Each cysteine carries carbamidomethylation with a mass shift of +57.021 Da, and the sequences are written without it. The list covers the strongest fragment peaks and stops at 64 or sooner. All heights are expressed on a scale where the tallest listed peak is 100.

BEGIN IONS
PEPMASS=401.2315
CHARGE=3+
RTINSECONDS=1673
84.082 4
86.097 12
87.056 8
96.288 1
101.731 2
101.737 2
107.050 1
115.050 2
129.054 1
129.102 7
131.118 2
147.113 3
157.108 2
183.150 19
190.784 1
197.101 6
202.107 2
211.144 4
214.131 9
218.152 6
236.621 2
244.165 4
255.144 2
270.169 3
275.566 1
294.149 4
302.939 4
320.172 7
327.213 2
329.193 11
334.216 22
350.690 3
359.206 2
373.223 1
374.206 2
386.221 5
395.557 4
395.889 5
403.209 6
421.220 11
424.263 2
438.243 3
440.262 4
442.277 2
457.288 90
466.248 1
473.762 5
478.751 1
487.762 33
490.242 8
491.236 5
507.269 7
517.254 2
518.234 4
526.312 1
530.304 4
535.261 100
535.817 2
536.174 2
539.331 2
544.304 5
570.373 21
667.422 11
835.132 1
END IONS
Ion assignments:
84.082,K-NH3 immonium
86.097,L/I immonium
87.056,N immonium
129.102,y1-H2O
147.113,y1
183.150,int. PI-CO
202.107,b3-H2O 2+
211.144,int. PI
214.131,int. GR
244.165,y2
320.172,b2
327.213,int. IGR
334.216,y6 2+
395.557,prec-NH3 3+
395.889,prec-NH3 3+ M+1
403.209,b3-H2O
421.220,b3
440.262,y4-NH3
457.288,y4
507.269,a4
517.254,b4-H2O
518.234,b4-NH3
535.261,b4
570.373,y5
667.422,y6
Sequence: RYTNPIGRPK, probability 0.99
Modifications: none | Calculated mass: 1200.6727 Da | Precursor mass error: -0.1 ppm | Share of listed intensity explained: 72% | Cleavages seen: 7 of 9 | Protein: Histone acetyltransferase KAT6A (KAT6A, Q92794) | Organism: Homo sapiens | Precursor neutral mass: 1200.673 Da | Order not shown by the fragments: R1-Y2, G7-R8

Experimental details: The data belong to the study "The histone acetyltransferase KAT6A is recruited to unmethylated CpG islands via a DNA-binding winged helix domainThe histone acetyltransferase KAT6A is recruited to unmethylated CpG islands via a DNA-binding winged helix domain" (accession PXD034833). The sample was prepared from Homo sapiens. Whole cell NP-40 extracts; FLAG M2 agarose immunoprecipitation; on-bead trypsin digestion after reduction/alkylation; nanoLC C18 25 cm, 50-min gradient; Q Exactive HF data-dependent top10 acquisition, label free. Conditions of this sample: strain: HEK293; material: cells; extract: FLAG immunoprecipitation. Proteins were digested with trypsin. Acquired on Q Exactive HF with HCD.